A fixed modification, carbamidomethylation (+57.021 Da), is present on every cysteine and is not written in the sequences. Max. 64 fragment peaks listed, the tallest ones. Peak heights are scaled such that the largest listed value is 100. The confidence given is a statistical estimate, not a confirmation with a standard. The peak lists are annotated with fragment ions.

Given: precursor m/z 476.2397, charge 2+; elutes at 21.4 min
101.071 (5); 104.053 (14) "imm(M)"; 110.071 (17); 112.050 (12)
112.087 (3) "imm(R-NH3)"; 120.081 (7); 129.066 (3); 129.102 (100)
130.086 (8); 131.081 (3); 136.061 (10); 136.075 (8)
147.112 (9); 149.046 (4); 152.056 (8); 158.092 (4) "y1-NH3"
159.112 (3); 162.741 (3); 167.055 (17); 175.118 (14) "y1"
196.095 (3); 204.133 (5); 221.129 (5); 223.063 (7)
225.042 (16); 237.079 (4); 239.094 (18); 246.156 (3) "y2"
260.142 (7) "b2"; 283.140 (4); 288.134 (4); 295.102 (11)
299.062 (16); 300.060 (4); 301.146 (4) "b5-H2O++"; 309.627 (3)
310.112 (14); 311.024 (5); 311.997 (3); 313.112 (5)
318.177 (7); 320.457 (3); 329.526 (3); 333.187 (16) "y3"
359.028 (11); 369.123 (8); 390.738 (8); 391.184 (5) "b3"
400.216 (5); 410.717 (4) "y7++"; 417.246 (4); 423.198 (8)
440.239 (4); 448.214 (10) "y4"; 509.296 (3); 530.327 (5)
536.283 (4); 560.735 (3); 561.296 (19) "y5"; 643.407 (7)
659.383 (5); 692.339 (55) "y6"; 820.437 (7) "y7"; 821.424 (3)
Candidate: MKMIDSAR
Posterior probability: 99%
Competing matches: none in contention
Mods: none; Chemical formula: C38H70N12O12S2; Calculated mass: 950.4678 Da; Intensity explained: 27%; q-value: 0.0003; Source protein: DNA-dependent protein kinase catalytic subunit (PRKDC, P78527); Order not fixed by the main ion series: none

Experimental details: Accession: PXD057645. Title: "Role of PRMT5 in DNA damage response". In terms of species, the sample is from Homo sapiens. Conditions of this sample: treatment: untreated. The sample was digested using trypsin. Instrument: Orbitrap Exploris 240; fragmentation: HCD.